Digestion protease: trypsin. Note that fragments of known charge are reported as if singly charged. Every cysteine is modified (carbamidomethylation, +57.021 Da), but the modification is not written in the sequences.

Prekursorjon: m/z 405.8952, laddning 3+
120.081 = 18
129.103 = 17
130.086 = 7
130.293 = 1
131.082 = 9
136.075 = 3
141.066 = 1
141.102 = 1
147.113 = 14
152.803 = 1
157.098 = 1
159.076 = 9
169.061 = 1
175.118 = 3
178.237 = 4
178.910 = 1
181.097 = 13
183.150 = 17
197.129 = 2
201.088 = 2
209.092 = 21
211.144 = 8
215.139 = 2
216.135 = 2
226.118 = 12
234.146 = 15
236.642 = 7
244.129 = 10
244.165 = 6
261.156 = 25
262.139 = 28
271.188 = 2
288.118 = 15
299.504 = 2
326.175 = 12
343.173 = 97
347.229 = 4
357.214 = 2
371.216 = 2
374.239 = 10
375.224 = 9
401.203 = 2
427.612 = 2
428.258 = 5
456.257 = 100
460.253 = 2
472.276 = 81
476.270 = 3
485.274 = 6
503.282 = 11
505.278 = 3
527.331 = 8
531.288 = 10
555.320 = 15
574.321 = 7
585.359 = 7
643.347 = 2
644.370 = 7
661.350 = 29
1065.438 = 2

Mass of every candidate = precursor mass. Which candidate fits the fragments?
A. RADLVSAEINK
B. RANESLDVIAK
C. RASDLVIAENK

A.

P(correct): 99%
Annotated peaks: y1-H2O 129.103 | y1-NH3 130.086 | y2^2 131.082 | SA-H2O internal 141.066 | y1 147.113 | SA internal 159.076 | AE internal 201.088 | y2-NH3 244.129 | y2 261.156 | SAE internal 288.118 | b3 343.173 | y3-NH3 357.214 | y3 374.239 | SAEI internal 401.203 | a4 428.258 | b4 456.257 | y4-H2O 485.274 | y4 503.282 | a5 527.331 | b5 555.320 | y5 574.321 | y6-H2O 643.347 | y6 661.350